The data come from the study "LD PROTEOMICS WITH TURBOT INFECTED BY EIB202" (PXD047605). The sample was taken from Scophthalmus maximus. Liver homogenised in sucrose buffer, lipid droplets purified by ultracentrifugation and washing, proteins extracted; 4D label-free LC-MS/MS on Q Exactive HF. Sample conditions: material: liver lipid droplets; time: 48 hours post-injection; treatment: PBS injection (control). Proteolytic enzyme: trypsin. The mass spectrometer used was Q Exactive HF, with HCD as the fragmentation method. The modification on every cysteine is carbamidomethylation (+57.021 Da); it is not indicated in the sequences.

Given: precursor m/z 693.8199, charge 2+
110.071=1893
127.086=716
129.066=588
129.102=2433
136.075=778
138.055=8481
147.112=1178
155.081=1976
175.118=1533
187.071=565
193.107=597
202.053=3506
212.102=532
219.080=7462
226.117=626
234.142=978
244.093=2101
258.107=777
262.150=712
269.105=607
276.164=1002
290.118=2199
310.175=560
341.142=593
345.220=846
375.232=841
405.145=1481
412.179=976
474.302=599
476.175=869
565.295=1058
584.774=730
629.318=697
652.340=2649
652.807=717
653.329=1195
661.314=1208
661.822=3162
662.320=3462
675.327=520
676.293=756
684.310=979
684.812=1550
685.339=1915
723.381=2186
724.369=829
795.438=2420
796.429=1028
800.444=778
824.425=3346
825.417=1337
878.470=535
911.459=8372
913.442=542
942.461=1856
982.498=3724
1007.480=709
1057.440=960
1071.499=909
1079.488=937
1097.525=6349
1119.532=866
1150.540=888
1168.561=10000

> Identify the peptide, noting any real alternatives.
AM(+15.99)ADASTASGYGIR (99%)

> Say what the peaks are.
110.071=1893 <?>
127.086=716 <?>
129.066=588 <?>
129.102=2433 <?>
136.075=778 <Imm-Y>
138.055=8481 <?>
147.112=1178 <?>
155.081=1976 <b2-CH4SO>
175.118=1533 <y1>
187.071=565 <internal-AD>
193.107=597 <?>
202.053=3506 <?>
212.102=532 <?>
219.080=7462 <b2>
226.117=626 <b3-CH4SO>
234.142=978 <?>
244.093=2101 <?>
258.107=777 <internal-ADA>
262.150=712 <?>
269.105=607 <?>
276.164=1002 <?>
290.118=2199 <b3>
310.175=560 <?>
341.142=593 <?>
345.220=846 <y3>
375.232=841 <?>
405.145=1481 <b4>
412.179=976 <b5-CH4SO>
474.302=599 <?>
476.175=869 <b5>
565.295=1058 <?>
584.774=730 <y12^2>
629.318=697 <?>
652.340=2649 <y6>
652.807=717 <?>
653.329=1195 <?>
661.314=1208 <?>
661.822=3162 <precursor-CH4SO^2>
662.320=3462 <precursor-CH4SO^2 isotope>
675.327=520 <?>
676.293=756 <?>
684.310=979 <?>
684.812=1550 <precursor-H2O^2>
685.339=1915 <?>
723.381=2186 <y7>
724.369=829 <?>
795.438=2420 <?>
796.429=1028 <?>
800.444=778 <?>
824.425=3346 <y8>
825.417=1337 <?>
878.470=535 <?>
911.459=8372 <y9>
913.442=542 <?>
942.461=1856 <?>
982.498=3724 <y10>
1007.480=709 <?>
1057.440=960 <?>
1071.499=909 <?>
1079.488=937 <?>
1097.525=6349 <y11>
1119.532=866 <?>
1150.540=888 <y12-H2O>
1168.561=10000 <y12>